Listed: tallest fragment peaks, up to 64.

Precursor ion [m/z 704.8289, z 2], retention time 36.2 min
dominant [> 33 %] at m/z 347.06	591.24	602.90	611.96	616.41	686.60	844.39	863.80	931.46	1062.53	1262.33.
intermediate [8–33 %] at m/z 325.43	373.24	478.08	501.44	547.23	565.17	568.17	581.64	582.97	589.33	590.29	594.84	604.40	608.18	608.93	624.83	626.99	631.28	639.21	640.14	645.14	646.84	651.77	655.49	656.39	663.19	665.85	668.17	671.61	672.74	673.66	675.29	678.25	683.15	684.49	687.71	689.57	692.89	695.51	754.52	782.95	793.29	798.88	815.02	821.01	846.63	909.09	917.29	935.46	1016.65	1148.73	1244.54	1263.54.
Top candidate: DAC(cam)MSDLDQLLK 0.99
Elemental formula: C57H97N15O22S2 | Calculated monoisotopic mass: 1407.6374 Da | Explained intensity: 37% | Protein: TPR-repeat-containing chaperone protein DNAJ, putative (Tb07.28B13.340, Q57WH8) | Residues: 94-105 | Protein's organism: Trypanosoma brucei | Observed mass: 1407.643 Da | Residues whose order the peaks leave open: D1-A2, D6-L7, L10-K12
Annotated peaks:
373.24 y3
501.44 y4
616.41 y5
844.39 y7
931.46 y8
1062.53 y9
611.96 y10^2
347.06 b3
478.08 b4
565.17 b5
793.29 b7
602.90 y10-H2O^2
1244.54 b11-H2O

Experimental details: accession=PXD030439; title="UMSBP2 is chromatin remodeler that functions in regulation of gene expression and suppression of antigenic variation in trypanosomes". Sample source (organism): Trypanosoma brucei. Conditions of this sample: material: cell lysate; treatment: affinity pull-down with TbUMSBP2 bait; extract: high-salt eluate, SDS-PAGE gel band, tryptic digest. Digestion protease: trypsin. MS instrument: LTQ Orbitrap | fragmentation: CID. MS2 resolution: low (0.5 m/z tolerance).